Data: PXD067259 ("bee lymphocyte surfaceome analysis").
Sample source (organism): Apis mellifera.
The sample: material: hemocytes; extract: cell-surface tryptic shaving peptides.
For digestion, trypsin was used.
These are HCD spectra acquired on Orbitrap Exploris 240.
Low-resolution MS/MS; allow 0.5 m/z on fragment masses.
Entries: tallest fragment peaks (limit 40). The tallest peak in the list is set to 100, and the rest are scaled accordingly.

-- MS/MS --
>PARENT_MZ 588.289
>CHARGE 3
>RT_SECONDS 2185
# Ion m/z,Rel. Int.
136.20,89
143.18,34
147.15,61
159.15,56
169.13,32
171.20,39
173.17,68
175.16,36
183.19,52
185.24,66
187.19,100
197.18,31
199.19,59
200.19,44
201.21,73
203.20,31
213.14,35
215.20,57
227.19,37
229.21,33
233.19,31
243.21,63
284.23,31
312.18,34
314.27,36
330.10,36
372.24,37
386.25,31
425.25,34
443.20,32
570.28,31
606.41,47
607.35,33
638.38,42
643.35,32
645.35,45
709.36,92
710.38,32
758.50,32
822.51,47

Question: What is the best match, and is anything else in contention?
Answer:
#1 EALEEAAQVIASM[Oxidation]EQK - 0.99

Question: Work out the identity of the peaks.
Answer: 147.15 = y1, 173.17 = a2, 201.21 = b2, 314.27 = b3, 443.20 = b4, 638.38 = y5, 643.35 = b6, 709.36 = y6, 710.38 = y6 isotope, 822.51 = y7